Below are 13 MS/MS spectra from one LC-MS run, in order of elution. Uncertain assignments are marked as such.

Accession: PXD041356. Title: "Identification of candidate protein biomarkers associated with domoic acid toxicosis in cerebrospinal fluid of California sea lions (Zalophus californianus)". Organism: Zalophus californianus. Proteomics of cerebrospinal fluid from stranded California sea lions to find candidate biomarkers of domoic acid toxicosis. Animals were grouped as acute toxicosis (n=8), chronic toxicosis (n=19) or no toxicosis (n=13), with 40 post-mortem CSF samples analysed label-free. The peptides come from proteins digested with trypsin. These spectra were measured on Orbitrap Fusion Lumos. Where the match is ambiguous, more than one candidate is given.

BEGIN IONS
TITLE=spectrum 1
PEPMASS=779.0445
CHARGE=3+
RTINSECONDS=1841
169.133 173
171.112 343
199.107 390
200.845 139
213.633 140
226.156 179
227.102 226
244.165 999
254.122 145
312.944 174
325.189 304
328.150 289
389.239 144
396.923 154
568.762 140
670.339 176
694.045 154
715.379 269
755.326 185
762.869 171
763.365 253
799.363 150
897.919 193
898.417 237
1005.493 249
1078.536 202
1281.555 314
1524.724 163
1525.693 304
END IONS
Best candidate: TPEPVQSAPEEESHKESEVPK as its M+1 isotope (60%)
Fragment matches:
| m/z | ion |
|---|---|
| 244.165 | y2 |
| 1524.724 | y13 |
| 762.869 | y13²⁺ |
| 199.107 | b2 |
| 328.150 | b3 |
| 226.156 | y2-H2O |
| 670.339 | y6-H2O |
| 171.112 | a2 |
| 325.189 | internal-PVQ |
| 763.365 | y13²⁺ isotope |

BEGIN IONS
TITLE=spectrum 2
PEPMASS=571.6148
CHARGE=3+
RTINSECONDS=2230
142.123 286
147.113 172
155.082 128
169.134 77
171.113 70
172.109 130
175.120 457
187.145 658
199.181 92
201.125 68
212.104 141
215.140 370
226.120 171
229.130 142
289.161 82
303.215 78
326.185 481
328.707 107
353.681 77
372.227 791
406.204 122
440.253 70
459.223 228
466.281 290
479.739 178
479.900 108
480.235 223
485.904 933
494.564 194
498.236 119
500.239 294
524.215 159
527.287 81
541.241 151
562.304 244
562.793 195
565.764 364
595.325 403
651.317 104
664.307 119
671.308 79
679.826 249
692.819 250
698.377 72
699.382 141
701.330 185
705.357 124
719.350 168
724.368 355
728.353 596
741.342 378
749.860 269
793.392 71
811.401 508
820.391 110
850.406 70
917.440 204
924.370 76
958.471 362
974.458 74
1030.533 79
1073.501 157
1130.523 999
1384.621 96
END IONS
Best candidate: ITPGGRGDFSEEYKR as its M+1 isotope (90%)
Calculated mass: 1710.8325 Da; Share of listed intensity explained: 38%; Bonds covered: 10 of 14
Fragment matches:
| m/z | ion |
|---|---|
| 175.120 | y1 |
| 303.215 | y2 |
| 466.281 | y3 |
| 595.325 | y4 |
| 724.368 | y5 |
| 811.401 | y6 |
| 406.204 | y6²⁺ |
| 958.471 | y7 |
| 479.739 | y7²⁺ |
| 1073.501 | y8 |
| 1130.523 | y9 |
| 565.764 | y9²⁺ |
| 215.140 | b2 |
| 289.161 | y4-H2O²⁺ |
| 353.681 | y5-H2O²⁺ |
| 793.392 | y6-H2O |
| 187.145 | a2 |
| 212.104 | internal-PGG |

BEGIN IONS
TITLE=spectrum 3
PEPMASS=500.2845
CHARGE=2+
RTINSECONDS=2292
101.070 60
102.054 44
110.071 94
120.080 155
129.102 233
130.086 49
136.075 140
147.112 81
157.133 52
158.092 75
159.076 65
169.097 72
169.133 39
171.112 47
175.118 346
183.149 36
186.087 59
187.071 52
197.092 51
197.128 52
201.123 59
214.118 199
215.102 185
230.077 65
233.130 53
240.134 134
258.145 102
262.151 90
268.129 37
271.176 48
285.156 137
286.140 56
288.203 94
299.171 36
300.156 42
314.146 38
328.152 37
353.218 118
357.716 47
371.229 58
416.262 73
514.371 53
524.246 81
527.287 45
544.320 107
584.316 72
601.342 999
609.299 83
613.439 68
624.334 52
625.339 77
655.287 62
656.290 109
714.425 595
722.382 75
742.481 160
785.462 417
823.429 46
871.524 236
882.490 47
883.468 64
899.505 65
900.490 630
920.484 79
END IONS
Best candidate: VN(+0.98)ALGQQLR (98%)
Calculated mass: 998.5509 Da; Share of listed intensity explained: 57%; Bonds covered: 8 of 8
Fragment matches:
| m/z | ion |
|---|---|
| 175.118 | y1 |
| 288.203 | y2 |
| 416.262 | y3 |
| 544.320 | y4 |
| 601.342 | y5 |
| 714.425 | y6 |
| 357.716 | y6²⁺ |
| 785.462 | y7 |
| 900.490 | y8 |
| 215.102 | b2 |
| 286.140 | b3 |
| 158.092 | y1-NH3 |
| 271.176 | y2-NH3 |
| 584.316 | y5-NH3 |
| 883.468 | y8-NH3 |
| 197.092 | b2-H2O |
| 268.129 | b3-H2O |
| 258.145 | a3 |
| 159.076 | internal-N(+0.98)A-CO |
| 171.112 | internal-LG |
| 186.087 | internal-GQ |
| 187.071 | internal-N(+0.98)A |
| 299.171 | internal-LGQ |
| 300.156 | internal-N(+0.98)AL |
| 314.146 | internal-GQQ |
| 101.070 | Q immonium |

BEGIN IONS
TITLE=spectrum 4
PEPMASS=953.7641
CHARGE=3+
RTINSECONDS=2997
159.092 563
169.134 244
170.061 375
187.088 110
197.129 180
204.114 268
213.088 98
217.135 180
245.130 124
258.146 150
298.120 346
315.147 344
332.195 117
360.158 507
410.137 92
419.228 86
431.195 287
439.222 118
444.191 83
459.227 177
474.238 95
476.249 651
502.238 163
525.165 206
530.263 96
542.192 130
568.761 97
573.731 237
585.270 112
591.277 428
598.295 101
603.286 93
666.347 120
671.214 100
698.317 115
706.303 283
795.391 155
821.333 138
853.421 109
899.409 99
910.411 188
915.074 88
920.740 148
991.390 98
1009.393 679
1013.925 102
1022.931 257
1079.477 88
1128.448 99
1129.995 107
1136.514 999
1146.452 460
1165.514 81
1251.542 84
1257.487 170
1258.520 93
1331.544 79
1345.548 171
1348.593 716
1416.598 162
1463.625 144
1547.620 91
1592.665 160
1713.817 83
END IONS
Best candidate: VPFDAATLHTSTAMAAQHGMDDN(+0.98)GSGQK (99%)
Calculated mass: 2858.2600 Da; Share of listed intensity explained: 56%; Bonds covered: 18 of 27
Fragment matches:
| m/z | ion |
|---|---|
| 332.195 | y3 |
| 419.228 | y4 |
| 476.249 | y5 |
| 591.277 | y6 |
| 706.303 | y7 |
| 821.333 | y8 |
| 1009.393 | y10 |
| 1146.452 | y11 |
| 573.731 | y11²⁺ |
| 1345.548 | y13 |
| 1416.598 | y14 |
| 1547.620 | y15 |
| 1022.931 | y20²⁺ |
| 1079.477 | y21²⁺ |
| 1129.995 | y22²⁺ |
| 1165.514 | y23²⁺ |
| 920.740 | y27³⁺ |
| 197.129 | b2 |
| 459.227 | b4 |
| 530.263 | b5 |
| 1713.817 | b17 |
| 258.146 | y2-NH3 |
| 991.390 | y10-H2O |
| 1128.448 | y11-H2O |
| 1257.487 | y12-NH3 |
| 1013.925 | y20-H2O²⁺ |
| 1348.593 | b27-NH3²⁺ |
| 169.134 | a2 |
| 217.135 | internal-PF-CO |
| 245.130 | internal-PF |
| 360.158 | internal-PFD |
| 431.195 | internal-PFDA |

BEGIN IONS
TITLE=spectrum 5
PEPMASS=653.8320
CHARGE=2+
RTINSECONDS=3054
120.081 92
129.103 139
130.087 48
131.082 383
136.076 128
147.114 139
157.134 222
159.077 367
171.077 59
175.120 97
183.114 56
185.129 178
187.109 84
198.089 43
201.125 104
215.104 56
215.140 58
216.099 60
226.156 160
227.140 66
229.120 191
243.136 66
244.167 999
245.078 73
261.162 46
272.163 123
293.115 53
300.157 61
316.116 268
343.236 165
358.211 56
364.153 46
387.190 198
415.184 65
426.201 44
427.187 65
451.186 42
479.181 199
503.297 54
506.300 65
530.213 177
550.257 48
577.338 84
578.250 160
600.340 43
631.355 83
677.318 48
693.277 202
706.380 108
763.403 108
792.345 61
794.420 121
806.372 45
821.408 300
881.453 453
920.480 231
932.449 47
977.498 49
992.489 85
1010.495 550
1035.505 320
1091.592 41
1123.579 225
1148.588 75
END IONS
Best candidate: SALDVDEAYVPK (99%)
Calculated mass: 1305.6452 Da; Share of listed intensity explained: 62%; Bonds covered: 10 of 11
Fragment matches:
| m/z | ion |
|---|---|
| 147.114 | y1 |
| 244.167 | y2 |
| 343.236 | y3 |
| 506.300 | y4 |
| 577.338 | y5 |
| 706.380 | y6 |
| 821.408 | y7 |
| 920.480 | y8 |
| 1035.505 | y9 |
| 1148.588 | y10 |
| 159.077 | b2 |
| 272.163 | b3 |
| 387.190 | b4 |
| 129.103 | y1-H2O |
| 130.087 | y1-NH3 |
| 226.156 | y2-H2O |
| 227.140 | y2-NH3 |
| 131.082 | a2 |
| 157.134 | internal-AL-CO |
| 185.129 | internal-AL |
| 187.109 | internal-DV-CO |
| 201.125 | internal-LD-CO |
| 215.104 | internal-DV |
| 229.120 | internal-LD |
| 245.078 | internal-DE |
| 300.157 | internal-ALD |
| 316.116 | internal-DEA |
| 364.153 | internal-EAY |
| 415.184 | internal-VDEA |
| 479.181 | internal-DEAY |
| 136.076 | Y immonium |

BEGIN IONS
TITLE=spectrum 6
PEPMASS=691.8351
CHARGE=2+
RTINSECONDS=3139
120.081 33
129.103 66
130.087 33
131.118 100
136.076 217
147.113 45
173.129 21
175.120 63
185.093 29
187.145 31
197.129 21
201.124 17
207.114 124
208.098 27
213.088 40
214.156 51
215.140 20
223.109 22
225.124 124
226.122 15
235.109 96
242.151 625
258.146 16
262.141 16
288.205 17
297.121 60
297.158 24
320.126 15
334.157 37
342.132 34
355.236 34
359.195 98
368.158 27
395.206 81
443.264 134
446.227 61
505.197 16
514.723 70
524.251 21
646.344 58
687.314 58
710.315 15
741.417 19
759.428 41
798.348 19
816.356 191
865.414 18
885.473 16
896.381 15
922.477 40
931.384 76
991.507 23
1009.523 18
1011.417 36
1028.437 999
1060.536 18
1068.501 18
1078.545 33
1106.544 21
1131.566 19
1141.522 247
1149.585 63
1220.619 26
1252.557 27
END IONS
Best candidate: IQIPDEYEGYR (99%)
Calculated mass: 1381.6514 Da; Share of listed intensity explained: 65%; Bonds covered: 8 of 10
Fragment matches:
| m/z | ion |
|---|---|
| 175.120 | y1 |
| 395.206 | y3 |
| 524.251 | y4 |
| 687.314 | y5 |
| 816.356 | y6 |
| 931.384 | y7 |
| 1028.437 | y8 |
| 514.723 | y8²⁺ |
| 1141.522 | y9 |
| 242.151 | b2 |
| 355.236 | b3 |
| 798.348 | y6-H2O |
| 1011.417 | y8-NH3 |
| 1252.557 | y10-NH3 |
| 225.124 | b2-NH3 |
| 214.156 | a2 |
| 185.093 | internal-PD-CO |
| 213.088 | internal-PD |
| 342.132 | internal-PDE |
| 505.197 | internal-PDEY |
| 136.076 | Y immonium |

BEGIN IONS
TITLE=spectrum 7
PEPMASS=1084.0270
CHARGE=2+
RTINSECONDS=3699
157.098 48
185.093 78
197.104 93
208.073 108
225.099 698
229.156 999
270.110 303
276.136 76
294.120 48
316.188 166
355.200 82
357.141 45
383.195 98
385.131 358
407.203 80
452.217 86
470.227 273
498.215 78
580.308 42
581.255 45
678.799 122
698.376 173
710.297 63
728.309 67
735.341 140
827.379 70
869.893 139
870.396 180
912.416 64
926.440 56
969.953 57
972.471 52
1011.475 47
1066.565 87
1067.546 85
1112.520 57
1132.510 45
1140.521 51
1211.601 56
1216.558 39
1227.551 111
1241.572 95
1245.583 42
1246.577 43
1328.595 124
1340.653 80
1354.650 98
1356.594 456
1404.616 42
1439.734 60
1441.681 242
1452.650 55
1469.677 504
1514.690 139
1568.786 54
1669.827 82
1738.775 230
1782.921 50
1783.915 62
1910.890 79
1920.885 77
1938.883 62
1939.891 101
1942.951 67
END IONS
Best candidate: SHC(+57.02)LTEVERDELPGDLSPL (99%)
Calculated mass: 2166.0263 Da; Share of listed intensity explained: 81%; Bonds covered: 13 of 18
Fragment matches:
| m/z | ion |
|---|---|
| 229.156 | y2 |
| 316.188 | y3 |
| 698.376 | y7 |
| 1439.734 | y13 |
| 1568.786 | y14 |
| 1669.827 | y15 |
| 1782.921 | y16 |
| 1942.951 | y17 |
| 225.099 | b2 |
| 385.131 | b3 |
| 498.215 | b4 |
| 728.309 | b6 |
| 827.379 | b7 |
| 1112.520 | b9 |
| 1227.551 | b10 |
| 1356.594 | b11 |
| 678.799 | b11²⁺ |
| 1469.677 | b12 |
| 735.341 | b12²⁺ |
| 1738.775 | b15 |
| 869.893 | b15²⁺ |
| 926.440 | b16²⁺ |
| 1938.883 | b17 |
| 969.953 | b17²⁺ |
| 581.255 | b5-H2O |
| 710.297 | b6-H2O |
| 1452.650 | b12-NH3 |
| 1920.885 | b17-H2O |
| 197.104 | a2 |
| 1328.595 | a11 |
| 1441.681 | a12 |
| 1910.890 | a17 |
| 157.098 | internal-SP-CO |
| 185.093 | internal-SP |
| 270.110 | internal-PGD |
| 383.195 | internal-LPGD |
| 470.227 | internal-PGDLS |
| 870.396 | b15²⁺ isotope |
| 1783.915 | y16 isotope |
| 1939.891 | b17 isotope |

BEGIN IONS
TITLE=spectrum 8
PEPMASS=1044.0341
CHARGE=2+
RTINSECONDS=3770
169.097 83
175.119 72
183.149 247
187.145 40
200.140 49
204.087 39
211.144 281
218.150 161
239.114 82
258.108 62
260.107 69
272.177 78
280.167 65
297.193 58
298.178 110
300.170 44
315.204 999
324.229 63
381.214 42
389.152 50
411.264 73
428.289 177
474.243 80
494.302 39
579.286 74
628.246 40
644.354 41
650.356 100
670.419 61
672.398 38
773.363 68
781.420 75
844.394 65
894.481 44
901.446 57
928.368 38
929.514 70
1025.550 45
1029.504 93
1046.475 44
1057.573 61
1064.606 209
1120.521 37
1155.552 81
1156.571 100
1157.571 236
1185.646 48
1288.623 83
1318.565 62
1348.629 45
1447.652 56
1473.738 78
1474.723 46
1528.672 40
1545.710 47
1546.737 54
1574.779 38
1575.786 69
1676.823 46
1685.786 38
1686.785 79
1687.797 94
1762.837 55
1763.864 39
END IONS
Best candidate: LPLSTTC(+57.02)QQQMQELLPAK as its M+1 isotope (90%)
Calculated mass: 2085.0598 Da; Share of listed intensity explained: 62%; Bonds covered: 14 of 17
Fragment matches:
| m/z | ion |
|---|---|
| 218.150 | y2 |
| 315.204 | y3 |
| 428.289 | y4 |
| 670.419 | y6 |
| 929.514 | y8 |
| 1057.573 | y9 |
| 1185.646 | y10 |
| 1473.738 | y12 |
| 1574.779 | y13 |
| 1762.837 | y15 |
| 211.144 | b2 |
| 324.229 | b3 |
| 411.264 | b4 |
| 901.446 | b8 |
| 1029.504 | b9 |
| 1157.571 | b10 |
| 1288.623 | b11 |
| 1545.710 | b13 |
| 200.140 | y2-H2O |
| 297.193 | y3-H2O |
| 298.178 | y3-NH3 |
| 494.302 | b5-H2O |
| 1528.672 | b13-NH3 |
| 183.149 | a2 |
| 169.097 | internal-PA |
| 258.108 | internal-QE |
| 260.107 | internal-QM |
| 389.152 | internal-MQE |
| 1575.786 | y13 isotope |

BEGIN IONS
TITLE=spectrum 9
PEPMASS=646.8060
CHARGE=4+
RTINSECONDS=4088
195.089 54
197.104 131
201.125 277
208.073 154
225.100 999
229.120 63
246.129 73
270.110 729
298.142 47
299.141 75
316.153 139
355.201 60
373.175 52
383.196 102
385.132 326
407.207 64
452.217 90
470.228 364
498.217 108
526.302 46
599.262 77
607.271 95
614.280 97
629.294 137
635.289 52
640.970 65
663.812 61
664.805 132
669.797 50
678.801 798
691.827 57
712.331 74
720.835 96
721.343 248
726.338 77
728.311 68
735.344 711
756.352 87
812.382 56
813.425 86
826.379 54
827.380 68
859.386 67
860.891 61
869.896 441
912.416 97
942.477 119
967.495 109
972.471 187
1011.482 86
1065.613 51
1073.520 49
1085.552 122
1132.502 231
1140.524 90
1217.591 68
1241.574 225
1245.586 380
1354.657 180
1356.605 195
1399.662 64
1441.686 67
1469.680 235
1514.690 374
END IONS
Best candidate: KPDRDDWENGLNAMECALHLEK (90%)
Calculated mass: 2583.1846 Da; Share of listed intensity explained: 9%; Bonds covered: 6 of 21
Fragment matches:
| m/z | ion |
|---|---|
| 526.302 | y4 |
| 942.477 | y8 |
| 1073.520 | y9 |
| 607.271 | b10²⁺ |
| 663.812 | b11²⁺ |
| 720.835 | b12²⁺ |
| 756.352 | b13²⁺ |
| 1241.574 | y11-NH3 |
| 1354.657 | y12-NH3 |

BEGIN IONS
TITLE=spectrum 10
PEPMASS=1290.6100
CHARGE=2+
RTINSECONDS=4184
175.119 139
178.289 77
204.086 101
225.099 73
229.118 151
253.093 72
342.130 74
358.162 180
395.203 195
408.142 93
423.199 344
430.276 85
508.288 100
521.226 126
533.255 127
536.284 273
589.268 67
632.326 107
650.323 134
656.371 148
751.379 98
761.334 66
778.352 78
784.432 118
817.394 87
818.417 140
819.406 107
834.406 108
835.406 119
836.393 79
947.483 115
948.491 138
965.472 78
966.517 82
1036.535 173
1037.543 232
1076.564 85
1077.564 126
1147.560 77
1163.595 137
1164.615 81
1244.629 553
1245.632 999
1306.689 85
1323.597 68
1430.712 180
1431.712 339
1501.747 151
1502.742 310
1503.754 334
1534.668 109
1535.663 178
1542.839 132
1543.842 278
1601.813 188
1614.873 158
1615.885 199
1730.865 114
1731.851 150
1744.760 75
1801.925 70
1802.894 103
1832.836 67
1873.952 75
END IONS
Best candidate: AAGSSGFEAAEVAWPYAEQPEALAR as its M+2 isotope (85%)
Calculated mass: 2577.2136 Da; Share of listed intensity explained: 37%; Bonds covered: 9 of 24
Fragment matches:
| m/z | ion |
|---|---|
| 175.119 | y1 |
| 430.276 | y4 |
| 656.371 | y6 |
| 784.432 | y7 |
| 1147.560 | y10 |
| 1244.629 | y11 |
| 1430.712 | y12 |
| 1501.747 | y13 |
| 751.379 | y13²⁺ |
| 778.352 | b9 |
| 966.517 | y9-H2O |
| 1245.632 | y11 isotope |
| 1431.712 | y12 isotope |
| 1502.742 | y13 isotope |
| 1503.754 | y13 2nd isotope |

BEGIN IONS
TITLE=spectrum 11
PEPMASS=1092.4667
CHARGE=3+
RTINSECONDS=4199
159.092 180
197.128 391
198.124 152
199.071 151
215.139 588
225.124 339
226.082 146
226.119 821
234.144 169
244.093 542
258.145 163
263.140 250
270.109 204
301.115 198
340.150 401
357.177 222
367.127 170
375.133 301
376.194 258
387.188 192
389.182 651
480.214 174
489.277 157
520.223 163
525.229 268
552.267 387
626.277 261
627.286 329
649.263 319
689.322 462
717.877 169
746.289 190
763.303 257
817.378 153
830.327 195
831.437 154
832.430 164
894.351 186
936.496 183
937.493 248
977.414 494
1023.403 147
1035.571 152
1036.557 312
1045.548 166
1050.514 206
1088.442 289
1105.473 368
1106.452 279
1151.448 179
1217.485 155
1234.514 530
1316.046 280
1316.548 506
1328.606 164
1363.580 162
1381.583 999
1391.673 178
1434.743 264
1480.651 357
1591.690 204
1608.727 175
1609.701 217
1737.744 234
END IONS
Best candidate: ELDQGTPQYMENMEQVFEQC(+57.02)QHFEEK as its M+1 isotope (80%); or ELDQGTPQYMEN(+0.98)MEQVFEQC(+57.02)QHFEEK (5%)
The extra dalton could be deamidation or an isotope peak.
Fragment matches (top candidate):
| m/z | ion |
|---|---|
| 552.267 | y4 |
| 689.322 | y5 |
| 817.378 | y6 |
| 977.414 | y7 |
| 1105.473 | y8 |
| 1234.514 | y9 |
| 1381.583 | y10 |
| 1480.651 | y11 |
| 1608.727 | y12 |
| 1737.744 | y13 |
| 1316.046 | y20²⁺ |
| 258.145 | y2-H2O |
| 387.188 | y3-H2O |
| 1088.442 | y8-NH3 |
| 1217.485 | y9-NH3 |
| 1363.580 | y10-H2O |
| 1591.690 | y12-NH3 |
| 225.124 | b2-H2O |
| 340.150 | b3-H2O |
| 525.229 | b5-H2O |
| 626.277 | b6-H2O |
| 215.139 | a2 |
| 198.124 | internal-PQ-CO |
| 226.119 | internal-PQ |
| 244.093 | internal-DQ |
| 301.115 | internal-DQG |
| 357.177 | internal-LDQ |
| 375.133 | internal-MEN |
| 389.182 | internal-PQY |
| 520.223 | internal-PQYM |
| 649.263 | internal-PQYME |
| 763.303 | internal-PQYMEN |
| 627.286 | b6-H2O isotope |
| 1316.548 | y20²⁺ isotope |

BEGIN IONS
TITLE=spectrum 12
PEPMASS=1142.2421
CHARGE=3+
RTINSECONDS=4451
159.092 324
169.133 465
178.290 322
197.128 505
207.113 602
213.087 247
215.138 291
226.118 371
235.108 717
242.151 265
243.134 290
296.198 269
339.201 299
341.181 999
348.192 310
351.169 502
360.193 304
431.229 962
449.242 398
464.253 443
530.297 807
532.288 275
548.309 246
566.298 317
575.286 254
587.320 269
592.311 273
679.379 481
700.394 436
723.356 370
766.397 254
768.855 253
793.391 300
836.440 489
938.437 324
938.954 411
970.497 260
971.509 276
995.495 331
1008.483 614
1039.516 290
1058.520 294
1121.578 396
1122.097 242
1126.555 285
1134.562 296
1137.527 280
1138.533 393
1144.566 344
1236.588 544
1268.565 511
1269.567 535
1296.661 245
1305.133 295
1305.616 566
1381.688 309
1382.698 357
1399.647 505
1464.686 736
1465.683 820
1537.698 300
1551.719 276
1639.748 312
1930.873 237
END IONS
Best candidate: AYLTVLGVPDKPQISGFSSPVMEGDLMQLTCK (90%)
Calculated mass: 3423.7128 Da; Share of listed intensity explained: 50%; Bonds covered: 14 of 31
Fragment matches:
| m/z | ion |
|---|---|
| 351.169 | y3 |
| 464.253 | y4 |
| 592.311 | y5 |
| 723.356 | y6 |
| 836.440 | y7 |
| 1008.483 | y9 |
| 1137.527 | y10 |
| 1268.565 | y11 |
| 1464.686 | y13 |
| 1551.719 | y14 |
| 235.108 | b2 |
| 348.192 | b3 |
| 449.242 | b4 |
| 548.309 | b5 |
| 575.286 | y5-NH3 |
| 431.229 | b4-H2O |
| 530.297 | b5-H2O |
| 700.394 | b7-H2O |
| 207.113 | a2 |
| 339.201 | internal-PQI |
| 341.181 | internal-PDK |
| 679.379 | internal-PDKPQI |
| 1138.533 | y10 isotope |
| 1269.567 | y11 isotope |
| 1465.683 | y13 isotope |

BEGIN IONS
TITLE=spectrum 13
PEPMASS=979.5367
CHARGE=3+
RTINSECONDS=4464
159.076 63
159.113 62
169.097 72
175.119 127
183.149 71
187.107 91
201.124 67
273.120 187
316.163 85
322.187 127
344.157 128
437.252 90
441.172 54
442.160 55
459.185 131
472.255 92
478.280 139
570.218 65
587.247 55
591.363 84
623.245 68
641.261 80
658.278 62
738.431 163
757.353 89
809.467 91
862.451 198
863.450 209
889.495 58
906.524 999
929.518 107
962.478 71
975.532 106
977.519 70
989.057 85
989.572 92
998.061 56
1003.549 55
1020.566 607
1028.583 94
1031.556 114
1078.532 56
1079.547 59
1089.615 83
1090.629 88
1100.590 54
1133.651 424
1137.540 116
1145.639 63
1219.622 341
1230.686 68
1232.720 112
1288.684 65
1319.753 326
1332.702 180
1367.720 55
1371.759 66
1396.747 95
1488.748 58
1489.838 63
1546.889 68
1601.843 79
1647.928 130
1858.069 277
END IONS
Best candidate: TGNADQAVAIHPITGGISVLNPAFLGVFR as its M+1 isotope (99%)
Calculated mass: 2934.5716 Da; Share of listed intensity explained: 67%; Bonds covered: 23 of 28
Fragment matches:
| m/z | ion |
|---|---|
| 175.119 | y1 |
| 322.187 | y2 |
| 478.280 | y4 |
| 591.363 | y5 |
| 738.431 | y6 |
| 809.467 | y7 |
| 906.524 | y8 |
| 1020.566 | y9 |
| 1133.651 | y10 |
| 1232.720 | y11 |
| 1319.753 | y12 |
| 1489.838 | y14 |
| 1546.889 | y15 |
| 1647.928 | y16 |
| 1858.069 | y18 |
| 998.061 | y19²⁺ |
| 159.076 | b2 |
| 273.120 | b3 |
| 344.157 | b4 |
| 459.185 | b5 |
| 587.247 | b6 |
| 658.278 | b7 |
| 757.353 | b8 |
| 1078.532 | b11 |
| 1288.684 | b13 |
| 889.495 | y8-NH3 |
| 1003.549 | y9-NH3 |
| 989.057 | y19-H2O²⁺ |
| 1230.686 | y24-NH3²⁺ |
| 441.172 | b5-H2O |
| 442.160 | b5-NH3 |
| 570.218 | b6-NH3 |
| 641.261 | b7-NH3 |
| 316.163 | a4 |
| 159.113 | internal-SV-CO |
| 169.097 | internal-PA |
| 187.107 | internal-SV |
| 201.124 | internal-IS |